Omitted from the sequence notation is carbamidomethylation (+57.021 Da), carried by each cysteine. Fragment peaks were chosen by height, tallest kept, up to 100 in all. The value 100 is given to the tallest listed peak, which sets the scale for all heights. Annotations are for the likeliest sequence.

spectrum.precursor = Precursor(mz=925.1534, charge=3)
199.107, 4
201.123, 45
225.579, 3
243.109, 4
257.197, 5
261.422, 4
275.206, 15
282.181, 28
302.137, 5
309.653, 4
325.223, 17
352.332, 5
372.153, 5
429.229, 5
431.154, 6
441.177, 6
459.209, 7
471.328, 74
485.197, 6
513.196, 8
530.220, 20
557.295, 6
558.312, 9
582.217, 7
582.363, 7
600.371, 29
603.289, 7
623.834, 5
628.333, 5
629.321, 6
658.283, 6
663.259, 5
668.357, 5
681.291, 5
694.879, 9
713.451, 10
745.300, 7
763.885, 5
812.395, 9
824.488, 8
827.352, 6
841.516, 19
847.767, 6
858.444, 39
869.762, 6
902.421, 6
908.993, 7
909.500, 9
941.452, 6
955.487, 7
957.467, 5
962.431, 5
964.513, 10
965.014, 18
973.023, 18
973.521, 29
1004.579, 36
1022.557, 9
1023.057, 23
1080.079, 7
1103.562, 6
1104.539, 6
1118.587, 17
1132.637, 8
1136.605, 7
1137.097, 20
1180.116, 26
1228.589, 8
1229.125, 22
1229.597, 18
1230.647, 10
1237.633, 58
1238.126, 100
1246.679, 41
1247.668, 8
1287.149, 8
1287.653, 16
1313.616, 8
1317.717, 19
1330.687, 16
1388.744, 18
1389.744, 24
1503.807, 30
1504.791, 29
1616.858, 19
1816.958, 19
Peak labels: 275.206 -> y2, 471.328 -> y4, 600.371 -> y5, 713.451 -> y6, 841.516 -> y7, 1004.579 -> y8, 1132.637 -> y9, 1246.679 -> y10, 623.834 -> y10 2+, 1317.717 -> y11, 1388.744 -> y12, 694.879 -> y12 2+, 1503.807 -> y13, 1616.858 -> y14, 1816.958 -> y16, 908.993 -> y16 2+, 973.023 -> y17 2+, 1022.557 -> y18 2+, 1136.605 -> y20 2+, 1180.116 -> y21 2+, 1237.633 -> y22 2+, 1287.149 -> y23 2+, 858.444 -> y23 3+, 1330.687 -> y24 2+, 201.123 -> b2, 957.467 -> b9, 257.197 -> y2-H2O, 582.363 -> y5-H2O, 824.488 -> y7-NH3, 558.312 -> y9-NH3 2+, 964.513 -> y17-NH3 2+, 1229.125 -> y22-NH3 2+, 282.181 -> b3-H2O, 243.109 -> int NQ, 302.137 -> int SVN(+0.98), 325.223 -> int PVK, 372.153 -> int DAAN, 431.154 -> int N(+0.98)SNN, 909.500 -> y16 2+ isotope, 965.014 -> y17-NH3 2+ isotope, 973.521 -> y17 2+ isotope, 1238.126 -> y22 2+ isotope, 1287.653 -> y23 2+ isotope, 1389.744 -> y12 isotope
Leading candidate: ISVN(+0.98)SNNVQSLLDAANQYQIEPVKK
Probability correct: 55%
Other candidates: ISVNSNN(+0.98)VQSLLDAANQYQIEPVKK 30%; ISVNSN(+0.98)NVQSLLDAANQYQIEPVKK 5%
The doubt is over which residue is modified.

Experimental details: Source organism: Homo sapiens. Recorded for this sample: method: label-free. Proteolytic enzyme: trypsin. These are HCD spectra.